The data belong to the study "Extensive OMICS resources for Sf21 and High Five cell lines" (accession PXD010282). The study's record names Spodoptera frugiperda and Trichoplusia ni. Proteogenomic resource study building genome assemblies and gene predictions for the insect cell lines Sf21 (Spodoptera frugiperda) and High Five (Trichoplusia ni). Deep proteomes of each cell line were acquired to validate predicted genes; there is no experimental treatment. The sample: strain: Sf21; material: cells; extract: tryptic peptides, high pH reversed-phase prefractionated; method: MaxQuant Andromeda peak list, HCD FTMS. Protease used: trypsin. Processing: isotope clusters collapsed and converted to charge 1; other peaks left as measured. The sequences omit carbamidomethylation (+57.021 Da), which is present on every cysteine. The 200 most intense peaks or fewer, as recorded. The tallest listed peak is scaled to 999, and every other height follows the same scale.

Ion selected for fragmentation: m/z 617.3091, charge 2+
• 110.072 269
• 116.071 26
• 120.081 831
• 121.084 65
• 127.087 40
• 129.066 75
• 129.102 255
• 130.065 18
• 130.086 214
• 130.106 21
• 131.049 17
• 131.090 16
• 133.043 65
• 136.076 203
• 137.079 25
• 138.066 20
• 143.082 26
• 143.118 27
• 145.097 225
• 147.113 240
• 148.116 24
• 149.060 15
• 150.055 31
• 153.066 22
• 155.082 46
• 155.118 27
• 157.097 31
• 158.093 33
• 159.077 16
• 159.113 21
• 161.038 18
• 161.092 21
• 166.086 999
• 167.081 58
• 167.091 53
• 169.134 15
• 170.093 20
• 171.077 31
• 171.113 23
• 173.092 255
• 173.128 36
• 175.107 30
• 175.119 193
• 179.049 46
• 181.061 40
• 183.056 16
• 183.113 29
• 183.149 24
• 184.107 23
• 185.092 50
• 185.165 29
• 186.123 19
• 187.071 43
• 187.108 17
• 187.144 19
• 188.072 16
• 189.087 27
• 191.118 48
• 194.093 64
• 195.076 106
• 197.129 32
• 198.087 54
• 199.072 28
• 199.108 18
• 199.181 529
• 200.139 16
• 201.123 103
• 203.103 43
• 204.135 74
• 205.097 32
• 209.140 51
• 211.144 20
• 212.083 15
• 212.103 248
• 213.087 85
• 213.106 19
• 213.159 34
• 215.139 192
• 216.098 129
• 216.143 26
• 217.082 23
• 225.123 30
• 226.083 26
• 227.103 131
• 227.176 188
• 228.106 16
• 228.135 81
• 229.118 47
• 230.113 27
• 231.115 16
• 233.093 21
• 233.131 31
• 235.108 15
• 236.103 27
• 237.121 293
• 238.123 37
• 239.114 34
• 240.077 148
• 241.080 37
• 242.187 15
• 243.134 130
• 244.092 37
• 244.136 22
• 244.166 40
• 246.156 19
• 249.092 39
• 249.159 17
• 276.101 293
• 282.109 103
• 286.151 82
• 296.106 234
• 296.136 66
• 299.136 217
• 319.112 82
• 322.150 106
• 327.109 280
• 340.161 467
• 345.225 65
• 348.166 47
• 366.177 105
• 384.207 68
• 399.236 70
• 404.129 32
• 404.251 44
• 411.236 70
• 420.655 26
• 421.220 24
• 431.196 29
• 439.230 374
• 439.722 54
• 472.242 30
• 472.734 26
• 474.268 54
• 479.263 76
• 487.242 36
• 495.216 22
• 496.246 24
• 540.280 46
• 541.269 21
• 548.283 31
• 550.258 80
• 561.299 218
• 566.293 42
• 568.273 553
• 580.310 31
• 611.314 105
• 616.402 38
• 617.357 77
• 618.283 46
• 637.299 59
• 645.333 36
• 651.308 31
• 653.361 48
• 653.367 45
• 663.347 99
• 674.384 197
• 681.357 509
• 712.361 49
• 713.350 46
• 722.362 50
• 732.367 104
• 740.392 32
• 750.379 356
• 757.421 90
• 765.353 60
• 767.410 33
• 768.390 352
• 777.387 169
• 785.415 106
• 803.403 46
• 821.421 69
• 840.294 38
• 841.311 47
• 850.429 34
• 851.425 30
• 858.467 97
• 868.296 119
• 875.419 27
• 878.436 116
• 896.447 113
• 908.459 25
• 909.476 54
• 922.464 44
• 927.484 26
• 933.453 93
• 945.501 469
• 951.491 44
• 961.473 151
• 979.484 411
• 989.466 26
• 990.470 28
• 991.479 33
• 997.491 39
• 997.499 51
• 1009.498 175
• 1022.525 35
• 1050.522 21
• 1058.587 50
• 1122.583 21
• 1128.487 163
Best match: TTHVELSQTAF
P(correct): 0.99
Mods: none
Calculated mass: 1232.6037 Da
Order taken from the database: none
Ion assignments: 166.086: y1 +F, 237.121: y2 +A, 203.103: b2 +TT, 340.161: b3 +H, 439.230: b4 +V, 568.273: b5 +E, 681.357: b6 +L, 768.390: b7 +S, 896.447: b8 +Q, 997.499: b9 +T, 185.092: b2-H2O, 322.150: b3-H2O, 421.220: b4-H2O, 550.258: b5-H2O, 663.347: b6-H2O, 750.379: b7-H2O, 878.436: b8-H2O, 439.722: b8-H2O²⁺, 979.484: b9-H2O, 1050.522: b10-H2O, 175.107: a2, 411.236: a4, 540.280: a5, 653.361: a6, 740.392: a7, 145.097: internal TA-CO, 155.082: internal TA-H2O, 173.092: internal TA, 173.128: internal LS-CO, 183.113: internal LS-H2O, 198.087: internal SQ-H2O, 201.123: internal LS, 212.103: internal QT-H2O, 215.139: internal EL-CO, 216.098: internal SQ, 225.123: internal EL-H2O, 229.118: internal VE, 230.113: internal QT, 239.114: internal TH, 243.134: internal EL, 348.166: internal HVE-H2O, 366.177: internal HVE, 479.263: internal HVEL, 110.072: imm(H), 120.081: imm(F), 121.084: imm(F) iso1, 167.091: y1 iso1, 213.106: internal QT-H2O iso1, 216.143: internal EL-CO iso1, 238.123: y2 iso1, 244.136: internal EL iso1